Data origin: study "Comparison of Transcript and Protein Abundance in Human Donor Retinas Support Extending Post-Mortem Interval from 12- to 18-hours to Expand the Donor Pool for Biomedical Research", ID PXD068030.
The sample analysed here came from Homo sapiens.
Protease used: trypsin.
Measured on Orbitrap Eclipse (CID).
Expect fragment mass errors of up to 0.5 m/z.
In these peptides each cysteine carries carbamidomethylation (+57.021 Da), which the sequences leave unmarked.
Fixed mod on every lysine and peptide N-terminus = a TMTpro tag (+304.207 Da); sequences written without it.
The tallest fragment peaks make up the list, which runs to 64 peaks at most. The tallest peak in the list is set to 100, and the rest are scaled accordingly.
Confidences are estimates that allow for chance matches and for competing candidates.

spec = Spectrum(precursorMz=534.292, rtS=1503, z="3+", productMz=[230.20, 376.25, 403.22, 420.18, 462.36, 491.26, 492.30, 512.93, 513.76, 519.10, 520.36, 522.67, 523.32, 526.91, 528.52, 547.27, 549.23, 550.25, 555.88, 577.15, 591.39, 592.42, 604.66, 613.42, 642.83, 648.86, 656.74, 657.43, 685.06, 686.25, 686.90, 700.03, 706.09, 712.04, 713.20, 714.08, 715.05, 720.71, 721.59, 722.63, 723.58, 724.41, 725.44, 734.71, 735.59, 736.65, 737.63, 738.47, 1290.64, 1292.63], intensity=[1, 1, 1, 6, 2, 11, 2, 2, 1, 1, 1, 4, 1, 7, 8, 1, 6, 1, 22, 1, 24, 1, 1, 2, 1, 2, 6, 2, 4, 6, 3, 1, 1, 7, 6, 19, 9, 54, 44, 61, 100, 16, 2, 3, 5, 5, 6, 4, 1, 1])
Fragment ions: 420.18 = y3, 549.23 = y4, 555.88 = y6²⁺, 613.42 = y7²⁺, 491.26 = b2, 526.91 = b4²⁺, 591.39 = b5²⁺, 656.74 = b6²⁺, 714.08 = b7²⁺, 528.52 = parent-H2O³⁺, 492.30 = b2+i, 550.25 = y4+i
Candidate peptides:
#1 ADKEEMNR: 99%
Mods: only the fixed ones
Formula: C54[13C]14H115N15[15N]4O22S
Matched intensity: 24%
Bond coverage: 6 of 7
Taxon: Homo sapiens
Observed mass: 1599.854 Da
Stretches of unproven order: K3-E4